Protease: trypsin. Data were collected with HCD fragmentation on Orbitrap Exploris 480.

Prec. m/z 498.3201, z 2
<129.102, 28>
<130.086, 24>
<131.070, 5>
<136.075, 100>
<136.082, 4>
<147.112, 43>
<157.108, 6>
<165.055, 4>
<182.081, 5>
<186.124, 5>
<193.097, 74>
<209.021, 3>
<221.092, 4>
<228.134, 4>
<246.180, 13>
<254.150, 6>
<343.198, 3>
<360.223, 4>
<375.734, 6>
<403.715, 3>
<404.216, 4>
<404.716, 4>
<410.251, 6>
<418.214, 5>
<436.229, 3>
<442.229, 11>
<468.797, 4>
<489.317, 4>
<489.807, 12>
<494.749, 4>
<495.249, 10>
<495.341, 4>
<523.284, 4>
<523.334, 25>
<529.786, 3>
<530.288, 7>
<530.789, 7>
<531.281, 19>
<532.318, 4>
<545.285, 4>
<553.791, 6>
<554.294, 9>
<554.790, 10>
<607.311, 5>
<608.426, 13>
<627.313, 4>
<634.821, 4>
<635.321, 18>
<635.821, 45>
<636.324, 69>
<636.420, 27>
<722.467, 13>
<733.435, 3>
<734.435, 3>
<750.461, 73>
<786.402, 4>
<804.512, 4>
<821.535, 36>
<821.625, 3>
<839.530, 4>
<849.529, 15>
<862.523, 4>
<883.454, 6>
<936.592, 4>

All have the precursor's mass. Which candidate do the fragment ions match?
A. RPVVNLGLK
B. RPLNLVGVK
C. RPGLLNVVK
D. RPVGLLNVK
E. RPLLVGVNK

It's D: RPVGLLNVK.

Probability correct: 0.99
Peak labels:
129.102: y1-H2O
130.086: y1-NH3
147.112: y1
246.180: y2
254.150: int PVG
343.198: y3-NH3
360.223: y3
375.734: b7 2+
410.251: b4
489.317: precursor-H2O 2+
489.807: precursor-NH3 2+
495.341: a5
523.334: b5
608.426: a6
636.420: b6
722.467: a7
733.435: b7-NH3
750.461: b7
821.535: a8
839.530: y8
849.529: b8